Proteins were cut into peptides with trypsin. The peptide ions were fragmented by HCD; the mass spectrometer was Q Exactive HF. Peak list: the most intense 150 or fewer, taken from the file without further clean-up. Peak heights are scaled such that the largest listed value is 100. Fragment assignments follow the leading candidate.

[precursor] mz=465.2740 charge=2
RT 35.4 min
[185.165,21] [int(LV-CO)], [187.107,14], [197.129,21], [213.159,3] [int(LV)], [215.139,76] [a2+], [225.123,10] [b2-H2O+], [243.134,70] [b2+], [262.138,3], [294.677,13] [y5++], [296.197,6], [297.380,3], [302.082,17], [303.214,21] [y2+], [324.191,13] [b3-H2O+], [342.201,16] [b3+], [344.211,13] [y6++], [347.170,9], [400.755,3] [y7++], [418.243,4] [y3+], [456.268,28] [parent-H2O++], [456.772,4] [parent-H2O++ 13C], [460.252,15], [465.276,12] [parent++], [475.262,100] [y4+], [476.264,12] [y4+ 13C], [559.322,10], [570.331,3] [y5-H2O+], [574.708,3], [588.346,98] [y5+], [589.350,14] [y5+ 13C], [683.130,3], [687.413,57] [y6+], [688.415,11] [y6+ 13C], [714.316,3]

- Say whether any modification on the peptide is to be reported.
  No.

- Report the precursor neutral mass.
  Subtract 1.00728 from the m/z and multiply the result by 2: 928.533 Da.

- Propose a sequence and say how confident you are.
  ELVIGDRK
Confidence: 0.99
Alternatives: none found

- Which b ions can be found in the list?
  b2 and b3.

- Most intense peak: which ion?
  Peak at m/z 475.262, assigned y4+: the last 4 residues (GDRK), charge 1+.

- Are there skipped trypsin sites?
  The enzyme failed to cut after R7, giving a count of 1.